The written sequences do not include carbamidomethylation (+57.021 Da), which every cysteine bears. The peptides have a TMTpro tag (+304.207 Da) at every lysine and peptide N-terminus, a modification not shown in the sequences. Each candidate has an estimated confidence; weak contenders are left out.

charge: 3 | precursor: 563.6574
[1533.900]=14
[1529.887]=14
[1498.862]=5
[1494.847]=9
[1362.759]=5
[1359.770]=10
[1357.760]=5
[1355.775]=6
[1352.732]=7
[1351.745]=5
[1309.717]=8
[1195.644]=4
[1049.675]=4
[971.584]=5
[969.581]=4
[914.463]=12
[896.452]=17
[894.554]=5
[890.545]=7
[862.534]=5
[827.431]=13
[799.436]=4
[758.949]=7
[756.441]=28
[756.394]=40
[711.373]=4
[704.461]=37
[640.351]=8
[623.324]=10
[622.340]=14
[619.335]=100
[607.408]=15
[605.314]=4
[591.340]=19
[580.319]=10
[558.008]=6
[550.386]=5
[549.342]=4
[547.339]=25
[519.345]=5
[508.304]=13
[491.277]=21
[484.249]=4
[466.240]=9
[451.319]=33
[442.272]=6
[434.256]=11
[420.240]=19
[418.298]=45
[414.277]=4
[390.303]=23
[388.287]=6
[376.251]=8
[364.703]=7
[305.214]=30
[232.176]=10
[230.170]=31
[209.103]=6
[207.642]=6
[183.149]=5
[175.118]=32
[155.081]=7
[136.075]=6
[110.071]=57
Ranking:
* DAQHASAPGVK (prob. 0.99)
Calculated mass: 1687.9503 Da | Error: +0.1 ppm | Share of listed intensity explained: 49% | Bonds covered: 10 of 10 | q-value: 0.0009 | Observed mass: 1687.950 Da
Assigned peaks:
ion	m/z
immonium H	110.071
int. PG	155.081
int. HA	209.103
cleaved tag	305.214
b1	420.240
y1	451.319
b7-H2O²⁺	484.249
b2	491.277
y2	550.386
a3	591.340
y3	607.408
b3	619.335
y4	704.461
b4	756.394
a5	799.436
b5	827.431
y6	862.534
b6-H2O	896.452
b6	914.463

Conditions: Origin (species): Mus musculus. Sample conditions: material: chondrocytes; extract: total protein (unenriched); fraction: 12. Protease used: trypsin. Acquired on Orbitrap Fusion Lumos.